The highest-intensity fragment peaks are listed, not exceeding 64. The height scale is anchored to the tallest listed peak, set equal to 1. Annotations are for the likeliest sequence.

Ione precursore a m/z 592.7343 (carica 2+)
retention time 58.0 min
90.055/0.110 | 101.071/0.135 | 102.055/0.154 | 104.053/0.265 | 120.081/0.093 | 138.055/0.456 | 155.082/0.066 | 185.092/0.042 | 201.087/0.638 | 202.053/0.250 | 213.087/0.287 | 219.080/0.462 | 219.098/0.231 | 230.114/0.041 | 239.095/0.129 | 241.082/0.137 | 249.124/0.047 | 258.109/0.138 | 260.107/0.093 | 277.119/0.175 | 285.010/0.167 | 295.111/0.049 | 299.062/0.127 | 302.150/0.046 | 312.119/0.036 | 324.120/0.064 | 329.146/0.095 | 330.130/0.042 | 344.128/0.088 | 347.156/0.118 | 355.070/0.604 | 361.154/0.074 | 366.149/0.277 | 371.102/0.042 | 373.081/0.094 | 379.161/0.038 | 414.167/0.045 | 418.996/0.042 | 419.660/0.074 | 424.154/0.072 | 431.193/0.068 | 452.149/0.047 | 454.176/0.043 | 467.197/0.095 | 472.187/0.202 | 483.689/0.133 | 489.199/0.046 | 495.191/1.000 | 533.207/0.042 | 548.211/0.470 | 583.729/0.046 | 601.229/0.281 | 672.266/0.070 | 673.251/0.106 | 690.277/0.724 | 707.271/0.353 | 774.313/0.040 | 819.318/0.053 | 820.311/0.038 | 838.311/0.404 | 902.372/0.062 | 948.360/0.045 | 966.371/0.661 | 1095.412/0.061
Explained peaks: y1 +A (90.055) | y2 +E (219.098) | y3 +Q (347.156) | y6 +PDM (690.277) | y7 +E (819.318) | b2 +AM[Oxidation] (219.080) | b3 +F (366.149) | b4 +E (495.191) | b6 +PD (707.271) | b7 +M (838.311) | b8 +Q (966.371) | b9 +E (1095.412) | y2-H2O (201.087) | y3-H2O (329.146) | y3-NH3 (330.130) | y6-H2O (672.266) | y6-NH3 (673.251) | b2-CH4SO (155.082) | b3-CH4SO (302.150) | b4-CH4SO (431.193) | b7-CH4SO (774.313) | b8-CH4SO (902.372) | b8-H2O (948.360) | a4 (467.197) | parent-H2O^2+ (583.729) | int PD-CO (185.092) | int PD (213.087) | int QE-CO (230.114) | int FE-CO (249.124) | int QE (258.109) | int MQ (260.107) | int FE (277.119) | int M[Oxidation]F (295.111) | int PDM (344.128) | int M[Oxidation]FE (424.154) | int PDMQ (472.187) | int FEPD (489.199) | int PDMQE (601.229) | Imm-Q (101.071) | Imm-E (102.055) | Imm-M (104.053) | Imm-F (120.081)
Sequences that fit: {"AM[Oxidation]FEPDMQEA": 0.99}
Mods: oxidation on M2
Chemical formula: C49H73N11O19S2
Monoisotopic mass: 1183.4526 Da
Share of listed intensity explained: 72%
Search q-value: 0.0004
Protein: APC membrane recruitment protein 1 (AMER1, Q5JTC6)
Observed mass: 1183.454 Da
Order taken from the database: A1-M2, P5-D6

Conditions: Sample: Homo sapiens. The analysis was done without digesting the sample with a protease. Instrument used: Orbitrap Fusion. Fragmentation used: HCD.